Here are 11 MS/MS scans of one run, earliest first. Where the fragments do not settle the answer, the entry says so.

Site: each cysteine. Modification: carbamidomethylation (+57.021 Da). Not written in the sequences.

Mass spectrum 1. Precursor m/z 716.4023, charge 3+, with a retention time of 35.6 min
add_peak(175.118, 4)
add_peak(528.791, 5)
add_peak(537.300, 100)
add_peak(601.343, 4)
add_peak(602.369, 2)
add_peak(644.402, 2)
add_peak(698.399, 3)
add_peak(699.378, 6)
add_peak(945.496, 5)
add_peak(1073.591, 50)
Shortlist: unknown

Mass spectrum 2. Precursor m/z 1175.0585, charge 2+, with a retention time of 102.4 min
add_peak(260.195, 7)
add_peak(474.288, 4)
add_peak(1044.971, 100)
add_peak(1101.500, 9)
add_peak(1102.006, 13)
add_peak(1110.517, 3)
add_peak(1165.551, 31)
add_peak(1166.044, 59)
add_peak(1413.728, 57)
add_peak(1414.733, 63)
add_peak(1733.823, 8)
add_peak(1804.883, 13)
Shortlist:
  GSDANVAGTSNGKEWERDVDIK selected as M+1 - tentative
Peak annotations: 1044.97 -> b20 2+, 1166.04 -> prec-NH3 2+, 1165.55 -> prec-H2O 2+, 1804.88 -> y16, 1102.01 -> b21 2+ 13C, 1101.50 -> b21 2+, 1733.82 -> y15, 260.20 -> y2, 474.29 -> y4

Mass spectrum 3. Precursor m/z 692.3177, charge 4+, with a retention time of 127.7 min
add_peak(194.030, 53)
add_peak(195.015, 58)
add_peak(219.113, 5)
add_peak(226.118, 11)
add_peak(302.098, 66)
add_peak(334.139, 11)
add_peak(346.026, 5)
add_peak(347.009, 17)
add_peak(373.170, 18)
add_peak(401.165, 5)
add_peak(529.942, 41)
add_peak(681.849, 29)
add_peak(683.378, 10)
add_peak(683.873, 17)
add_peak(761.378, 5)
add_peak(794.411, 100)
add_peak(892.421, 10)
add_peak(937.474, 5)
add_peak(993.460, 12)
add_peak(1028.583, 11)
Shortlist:
  ADDVYDDVN(deam)GNPQALTGEAFKSHSSK - tentative
  ADDVYDDVNGN(deam)PQALTGEAFKSHSSK - speculative
Peak annotations (top candidate): 794.41 -> y15 2+, 302.10 -> b3, 529.94 -> y15 3+, 681.85 -> y13 2+, 373.17 -> a4, 226.12 -> internal PQ, 219.11 -> internal AF, 401.17 -> b4

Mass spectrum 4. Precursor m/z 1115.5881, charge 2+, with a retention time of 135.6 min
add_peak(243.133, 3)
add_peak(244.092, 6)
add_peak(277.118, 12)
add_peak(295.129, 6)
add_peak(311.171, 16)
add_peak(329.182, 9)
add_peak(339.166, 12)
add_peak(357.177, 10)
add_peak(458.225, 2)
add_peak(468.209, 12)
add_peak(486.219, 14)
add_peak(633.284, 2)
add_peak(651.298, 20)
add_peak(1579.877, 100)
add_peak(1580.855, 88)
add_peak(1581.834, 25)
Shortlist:
  LQ(deam)GGEGADRALGMFINTLPLR - tentative
Peak annotations: 486.22 -> b5, 339.17 -> b4-H2O, 468.21 -> b5-H2O, 357.18 -> b4, 329.18 -> a4, 243.13 -> b2, 458.23 -> a5

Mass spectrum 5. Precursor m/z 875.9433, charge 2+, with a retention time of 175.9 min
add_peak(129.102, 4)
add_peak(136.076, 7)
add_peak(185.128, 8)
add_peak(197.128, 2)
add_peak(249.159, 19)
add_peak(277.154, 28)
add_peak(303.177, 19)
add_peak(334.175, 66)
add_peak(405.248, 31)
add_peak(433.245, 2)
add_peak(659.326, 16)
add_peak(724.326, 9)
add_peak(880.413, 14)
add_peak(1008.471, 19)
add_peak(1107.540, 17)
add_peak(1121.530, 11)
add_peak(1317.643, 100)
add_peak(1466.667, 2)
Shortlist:
  IYGVPVTDMATLADQR selected as M+1 - good
Calculated mass: 1748.8767 Da | From protein: Probable protein kinase UbiB (ubiB, A5WA47) | Residues: 247-262 | Residues whose order the peaks leave open: I1-Y2, P5-V6, T7-D14, Q15-R16
Peak annotations: 1317.64 -> y12, 334.18 -> b3, 405.25 -> a4, 277.15 -> b2, 303.18 -> y2, 249.16 -> a2, 659.33 -> y12 2+, 1121.53 -> y10, 185.13 -> internal LA, 136.08 -> immonium Y, 197.13 -> internal VP, 433.25 -> b4

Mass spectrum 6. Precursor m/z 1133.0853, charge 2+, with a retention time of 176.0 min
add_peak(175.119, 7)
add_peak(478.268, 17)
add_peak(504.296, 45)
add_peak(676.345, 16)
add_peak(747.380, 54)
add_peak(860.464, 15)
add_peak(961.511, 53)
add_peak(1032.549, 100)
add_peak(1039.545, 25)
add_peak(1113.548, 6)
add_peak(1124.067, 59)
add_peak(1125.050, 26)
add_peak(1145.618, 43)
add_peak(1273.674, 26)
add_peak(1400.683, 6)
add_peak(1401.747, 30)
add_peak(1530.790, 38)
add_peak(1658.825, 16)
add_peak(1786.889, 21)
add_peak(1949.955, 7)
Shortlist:
  VSKYQQEQQIATLAGDVVMR selected as M+1 - firm
Calculated mass: 2263.1631 Da | From protein: LPS-assembly protein LptD (lptD, A0A140FVZ0) | Residues: 155-174 | Residues whose order the peaks leave open: V1-S2, G15-D16, V17-M19
Peak annotations: 1032.55 -> y10, 1124.07 -> prec-NH3 2+, 747.38 -> y7, 961.51 -> y9, 504.30 -> y4, 1145.62 -> y11, 1530.79 -> y14, 1401.75 -> y13, 1273.67 -> y12, 1039.55 -> y18 2+, 1786.89 -> y16, 478.27 -> b4, 676.35 -> y6, 1658.83 -> y15, 860.46 -> y8, 175.12 -> y1, 1949.96 -> y17

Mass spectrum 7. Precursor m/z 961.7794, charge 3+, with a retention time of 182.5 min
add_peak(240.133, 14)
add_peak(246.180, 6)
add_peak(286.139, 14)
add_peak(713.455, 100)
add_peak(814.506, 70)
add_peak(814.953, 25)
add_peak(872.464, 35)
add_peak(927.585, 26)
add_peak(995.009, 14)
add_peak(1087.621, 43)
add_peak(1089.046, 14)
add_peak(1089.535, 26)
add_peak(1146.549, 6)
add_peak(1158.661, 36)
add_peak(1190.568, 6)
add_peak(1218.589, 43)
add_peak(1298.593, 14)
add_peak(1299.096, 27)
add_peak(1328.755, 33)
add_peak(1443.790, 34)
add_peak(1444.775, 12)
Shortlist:
  EGVCGSDGMNM(ox)NGKNGLACITPLSGVVK selected as M+2 - tentative
  EGVCGSDGM(ox)NMNGKNGLACITPLSGVVK selected as M+2 - speculative
Peak annotations (top candidate): 1218.59 -> y24 2+, 1299.10 -> y25 2+ 13C, 995.01 -> y19 2+, 286.14 -> b3, 1089.05 -> y21 2+, 1298.59 -> y25 2+, 246.18 -> y2, 1146.55 -> y22 2+

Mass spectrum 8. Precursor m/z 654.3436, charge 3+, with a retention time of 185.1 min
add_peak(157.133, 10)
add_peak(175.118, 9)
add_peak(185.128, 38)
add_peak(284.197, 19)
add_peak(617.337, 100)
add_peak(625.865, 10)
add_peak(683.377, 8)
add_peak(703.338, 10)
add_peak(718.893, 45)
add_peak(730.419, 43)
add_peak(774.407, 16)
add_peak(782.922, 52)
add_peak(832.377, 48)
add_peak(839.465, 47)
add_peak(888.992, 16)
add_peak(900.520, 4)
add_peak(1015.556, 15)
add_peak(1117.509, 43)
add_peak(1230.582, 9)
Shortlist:
  RTADSTAEIDGLLGNLASR selected as M+1 - good
  RSAESTAEIDGLLGNLASR selected as M+1 - speculative
Calculated mass: 1959.0021 Da | From protein: Methyl-accepting chemotaxis transducer (PP_0584, Q88QB0) | Residues: 525-543 | Residues whose order the peaks leave open: R1-A7, G14-S18
Peak annotations (top candidate): 617.34 -> y6, 832.38 -> b8, 730.42 -> y7, 1117.51 -> b11, 185.13 -> internal LA, 284.20 -> internal GLL, 1015.56 -> y10, 703.34 -> b7, 157.13 -> internal LA-CO, 175.12 -> y1, 1230.58 -> b12, 900.52 -> y9

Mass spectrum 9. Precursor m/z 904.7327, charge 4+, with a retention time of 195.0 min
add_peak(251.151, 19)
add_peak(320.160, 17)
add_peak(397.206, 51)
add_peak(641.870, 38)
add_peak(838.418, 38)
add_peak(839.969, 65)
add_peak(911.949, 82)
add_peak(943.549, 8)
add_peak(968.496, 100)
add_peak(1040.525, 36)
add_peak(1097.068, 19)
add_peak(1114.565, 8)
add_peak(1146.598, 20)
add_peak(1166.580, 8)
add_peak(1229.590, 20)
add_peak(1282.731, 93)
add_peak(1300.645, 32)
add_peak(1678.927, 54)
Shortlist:
  HLGTVGGRFDPQGPAGQFIPGLEPLEGEIVIEKR selected as M+2 - tentative
Peak annotations: 968.50 -> b19 2+, 1282.73 -> y11, 911.95 -> b18 2+, 839.97 -> y15 2+, 1678.93 -> y15, 397.21 -> internal PGLE, 641.87 -> y11 2+, 838.42 -> b17 2+, 1040.53 -> b10, 251.15 -> b2, 943.55 -> y8, 1166.58 -> b23 2+

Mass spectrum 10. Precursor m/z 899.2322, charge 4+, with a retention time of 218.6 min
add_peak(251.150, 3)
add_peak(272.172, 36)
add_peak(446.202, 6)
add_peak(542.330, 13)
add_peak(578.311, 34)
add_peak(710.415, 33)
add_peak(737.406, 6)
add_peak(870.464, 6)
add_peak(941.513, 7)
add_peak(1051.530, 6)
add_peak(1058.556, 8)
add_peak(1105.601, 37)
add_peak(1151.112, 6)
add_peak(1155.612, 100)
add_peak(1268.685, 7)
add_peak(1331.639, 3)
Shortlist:
  QFQLGQSIGVN(deam)GTPAIVLESGQVIPGYQPAPQVAK selected as M+1 - tentative
  QFQLGQSIGVNGTPAIVLESGQVIPGYQPAPQVAK selected as M+2 - speculative
Peak annotations (top candidate): 1155.61 -> y11, 578.31 -> y11 2+, 710.42 -> y7, 542.33 -> y5, 1058.56 -> b10, 941.51 -> y18 2+, 1268.69 -> y12, 446.20 -> internal PGYQ, 1331.64 -> b13

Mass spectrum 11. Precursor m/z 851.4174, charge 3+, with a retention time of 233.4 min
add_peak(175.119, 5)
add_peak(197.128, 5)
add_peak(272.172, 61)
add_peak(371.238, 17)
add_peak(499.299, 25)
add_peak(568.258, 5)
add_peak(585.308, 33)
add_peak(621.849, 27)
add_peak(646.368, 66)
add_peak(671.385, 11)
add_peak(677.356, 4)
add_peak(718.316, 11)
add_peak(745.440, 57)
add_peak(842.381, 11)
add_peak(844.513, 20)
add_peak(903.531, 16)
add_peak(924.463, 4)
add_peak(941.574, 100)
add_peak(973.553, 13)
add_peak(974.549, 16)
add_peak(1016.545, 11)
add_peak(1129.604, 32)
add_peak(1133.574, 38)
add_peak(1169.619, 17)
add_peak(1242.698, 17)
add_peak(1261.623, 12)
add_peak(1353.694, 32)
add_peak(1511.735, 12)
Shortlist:
  QLDDIAADVVSYQCEVVFQVPR selected as M+1 - fair
  Q(deam)LDDIAADVVSYQCEVVFQVPR - speculative
From protein: Lipoprotein (PP_0116, Q88RL3) | Residues: 169-190
Peak annotations (top candidate): 646.37 -> y5, 272.17 -> y2, 745.44 -> y6, 1133.57 -> y9, 499.30 -> y4, 844.51 -> y7, 371.24 -> y3, 974.55 -> y8 13C, 973.55 -> y8, 1511.74 -> y12, 1261.62 -> y10, 842.38 -> b8, 175.12 -> y1, 197.13 -> internal VP, 568.26 -> b5-NH3

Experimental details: Sample from Pseudomonas putida KT2440. Experimental condition: strain: PaW85 (KT2440 isogenic); material: whole cells; genotype: truA deletion; medium: M9 glucose + casamino acids; time: mid-log phase. The protein sample was treated with trypsin for digestion. The instrument used was LTQ Orbitrap XL.